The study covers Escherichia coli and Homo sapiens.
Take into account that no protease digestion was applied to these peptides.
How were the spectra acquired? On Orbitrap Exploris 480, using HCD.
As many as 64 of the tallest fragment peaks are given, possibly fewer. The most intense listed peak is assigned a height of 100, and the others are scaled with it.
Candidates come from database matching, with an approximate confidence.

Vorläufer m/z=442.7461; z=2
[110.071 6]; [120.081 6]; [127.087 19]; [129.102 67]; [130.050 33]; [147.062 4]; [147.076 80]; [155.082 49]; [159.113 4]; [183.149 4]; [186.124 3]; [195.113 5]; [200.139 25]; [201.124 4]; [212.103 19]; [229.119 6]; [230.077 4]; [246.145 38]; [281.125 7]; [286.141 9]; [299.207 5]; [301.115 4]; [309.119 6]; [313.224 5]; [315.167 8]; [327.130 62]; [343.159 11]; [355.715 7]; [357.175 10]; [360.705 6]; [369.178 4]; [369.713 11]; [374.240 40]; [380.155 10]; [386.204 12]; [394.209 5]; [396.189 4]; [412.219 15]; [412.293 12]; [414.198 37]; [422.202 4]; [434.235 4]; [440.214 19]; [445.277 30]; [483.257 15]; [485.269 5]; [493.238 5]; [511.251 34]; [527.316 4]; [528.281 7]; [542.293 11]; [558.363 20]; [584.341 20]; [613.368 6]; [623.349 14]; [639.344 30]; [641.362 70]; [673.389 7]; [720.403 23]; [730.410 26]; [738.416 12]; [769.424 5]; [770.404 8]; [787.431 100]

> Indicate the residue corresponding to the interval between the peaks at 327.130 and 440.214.
The peaks are 113.084 apart, matching leucine or isoleucine (L/I) with residue mass 113.084.

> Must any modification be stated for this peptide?
No reportable modification.

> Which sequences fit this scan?
PGGDLAKVQ (confidence 0.99)

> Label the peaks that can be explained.
- y8, 787.431
- y1, 147.076
- b4, 327.130
- b2, 155.082
- y3, 374.240
- y2, 246.145
- b6, 511.251
- y1-NH3, 130.050
- b7, 639.344
- y4, 445.277
- y7, 730.410
- internal-AK, 200.139
- b8-H2O, 720.403
- y5, 558.363
- b5, 440.214
- b3, 212.103
- a2, 127.087
- a5, 412.219
- a6, 483.257
- internal-LAKV, 412.293
- b8, 738.416
- b8++, 369.713
- internal-GGDL, 343.159
- internal-GDLA, 357.175
- internal-GDL, 286.141
- y8-NH3, 770.404
- y6, 673.389
- b8-H2O++, 360.705
- y2-NH3, 229.119
- b4-H2O, 309.119
- internal-LAK, 313.224
- y8-H2O, 769.424
- internal-AKV, 299.207
- b6-H2O, 493.238
- precursor-NH3++, 434.235
- internal-GGD, 230.077
- b5-H2O, 422.202

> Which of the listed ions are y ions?
y1, y2, y3, y4, y5, y6, y7 and y8.